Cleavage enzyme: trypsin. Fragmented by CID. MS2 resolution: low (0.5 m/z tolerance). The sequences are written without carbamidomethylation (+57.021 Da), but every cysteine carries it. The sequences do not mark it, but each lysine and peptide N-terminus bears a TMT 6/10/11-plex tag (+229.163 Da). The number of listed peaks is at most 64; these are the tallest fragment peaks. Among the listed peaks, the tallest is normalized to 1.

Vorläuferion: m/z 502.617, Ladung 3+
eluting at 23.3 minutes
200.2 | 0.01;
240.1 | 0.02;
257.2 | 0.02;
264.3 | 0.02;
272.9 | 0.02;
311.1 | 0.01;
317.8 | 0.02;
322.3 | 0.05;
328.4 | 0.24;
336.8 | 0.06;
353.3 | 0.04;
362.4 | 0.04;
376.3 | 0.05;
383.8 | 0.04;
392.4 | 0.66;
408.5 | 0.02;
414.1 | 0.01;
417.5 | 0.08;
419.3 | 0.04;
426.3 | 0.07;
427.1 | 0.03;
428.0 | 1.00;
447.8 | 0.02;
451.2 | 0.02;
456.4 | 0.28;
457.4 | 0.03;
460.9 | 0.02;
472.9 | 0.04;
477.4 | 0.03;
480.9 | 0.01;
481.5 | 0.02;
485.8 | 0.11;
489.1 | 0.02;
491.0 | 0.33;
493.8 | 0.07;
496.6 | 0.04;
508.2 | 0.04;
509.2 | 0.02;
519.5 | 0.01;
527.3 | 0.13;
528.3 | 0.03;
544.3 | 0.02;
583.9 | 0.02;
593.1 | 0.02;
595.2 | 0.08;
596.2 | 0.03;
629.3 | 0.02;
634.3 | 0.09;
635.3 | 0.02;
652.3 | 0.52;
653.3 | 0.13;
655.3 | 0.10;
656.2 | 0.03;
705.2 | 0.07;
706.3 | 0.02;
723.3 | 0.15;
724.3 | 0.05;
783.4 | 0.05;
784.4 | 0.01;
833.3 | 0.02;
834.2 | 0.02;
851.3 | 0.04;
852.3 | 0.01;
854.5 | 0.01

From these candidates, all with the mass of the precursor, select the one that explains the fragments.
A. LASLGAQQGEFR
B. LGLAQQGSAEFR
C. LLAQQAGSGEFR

The answer is LLAQQAGSGEFR, option C. Matched b and y ions by option: 4 for A, 3 for B and 14 for C.

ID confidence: 90%
Peak assignments:
b6^2 428.0
b5^2 392.4
y6 652.3
b8-H2O^2 491.0
b7^2 or b2 456.4
b4^2 328.4
y7 723.3
b3 527.3
y6+i 653.3
b4 655.3
y6-H2O 634.3
y5 595.2
y8^2 426.3
y2 322.3
y7+i 724.3
b5 783.4
y4 508.2
y8 851.3
b4+i 656.2
y5+i 596.2
y8+i 852.3
b5+i 784.4